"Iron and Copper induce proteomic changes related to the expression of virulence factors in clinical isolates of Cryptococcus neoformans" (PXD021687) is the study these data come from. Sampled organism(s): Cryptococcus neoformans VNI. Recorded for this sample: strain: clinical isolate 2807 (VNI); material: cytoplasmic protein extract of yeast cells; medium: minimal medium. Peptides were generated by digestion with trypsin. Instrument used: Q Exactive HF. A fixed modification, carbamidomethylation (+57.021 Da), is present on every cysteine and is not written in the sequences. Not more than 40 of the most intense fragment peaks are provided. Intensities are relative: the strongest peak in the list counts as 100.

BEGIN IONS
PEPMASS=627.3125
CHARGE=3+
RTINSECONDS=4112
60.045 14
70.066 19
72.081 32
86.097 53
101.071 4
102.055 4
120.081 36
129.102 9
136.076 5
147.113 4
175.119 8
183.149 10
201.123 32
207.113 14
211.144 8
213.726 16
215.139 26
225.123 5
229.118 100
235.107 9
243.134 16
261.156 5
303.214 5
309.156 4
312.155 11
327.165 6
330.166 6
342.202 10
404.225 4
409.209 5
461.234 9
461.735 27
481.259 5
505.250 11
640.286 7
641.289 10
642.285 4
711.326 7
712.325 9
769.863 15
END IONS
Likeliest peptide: VEIPTQWNYSTEEKR - fairly high
Modifications: none | Calculated monoisotopic mass: 1878.9112 Da | Error: +2.4 ppm | Explained intensity: 64% | Backbone bonds with an ion: 4 of 14 | Species: Cryptococcus neoformans | Measured neutral mass: 1878.916 Da | Order not fixed by the main ion series: V1-E2, P4-E13
Matched peaks: [(175.119, "y1"), (303.214, "y2"), (769.863, "y12++"), (229.118, "b2"), (342.202, "b3"), (201.123, "a2"), (183.149, "internal IP-CO"), (211.144, "internal IP"), (215.139, "internal EI-CO"), (225.123, "internal EI-H2O"), (243.134, "internal EI"), (309.156, "internal PTQ-H2O"), (327.165, "internal PTQ"), (60.045, "imm(S)"), (70.066, "imm(P)"), (72.081, "imm(V)"), (86.097, "imm(L/I)"), (101.071, "imm(Q)"), (102.055, "imm(E)"), (136.076, "imm(Y)")]